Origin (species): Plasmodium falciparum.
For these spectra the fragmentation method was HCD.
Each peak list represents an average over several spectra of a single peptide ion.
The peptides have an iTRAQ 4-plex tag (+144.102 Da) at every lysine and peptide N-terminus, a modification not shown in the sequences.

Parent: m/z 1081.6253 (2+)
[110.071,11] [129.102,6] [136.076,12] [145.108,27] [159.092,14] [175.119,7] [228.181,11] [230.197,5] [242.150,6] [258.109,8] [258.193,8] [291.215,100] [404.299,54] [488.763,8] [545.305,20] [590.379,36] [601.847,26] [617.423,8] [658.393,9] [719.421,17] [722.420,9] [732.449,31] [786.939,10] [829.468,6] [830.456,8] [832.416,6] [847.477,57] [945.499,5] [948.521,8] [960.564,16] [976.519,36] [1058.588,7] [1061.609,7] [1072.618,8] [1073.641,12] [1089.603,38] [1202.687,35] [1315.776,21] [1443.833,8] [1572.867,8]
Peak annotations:
y1 +K 291.215
y2 +L 404.299
y3 +W 590.379
y4 +E 719.421
y6 +LQ 960.564
y7 +L 1073.641
b1 +L 258.193
b3 +SK 617.423
b4 +D 732.449
b5 +D 847.477
b6 +E 976.519
b7 +L 1089.603
b7²⁺ 545.305
b8 +L 1202.687
b8²⁺ 601.847
b9 +L 1315.776
b9²⁺ 658.393
b10 +Q 1443.833
b10²⁺ 722.420
b11 +E 1572.867
b11²⁺ 786.939
b5-H2O 829.468
b5-NH3 830.456
a1 230.197
a6 948.521
a7 1061.609
p-H2O²⁺ 1072.618
int. LQ 242.150
int. QE 258.109
Imm-W 159.092
whole tag 145.108
Top hit: LSKDDELLLQEWLK (99%)
Modified residues: only the fixed ones
Formula: C91[13C]9H164N21[15N]3O28
Calculated mass: 2161.2360 Da
Explained intensity: 90%
Protein: Aminopeptidase N (M1AAP, O96935)
Protein positions: 952-965
Protein's organism: Plasmodium falciparum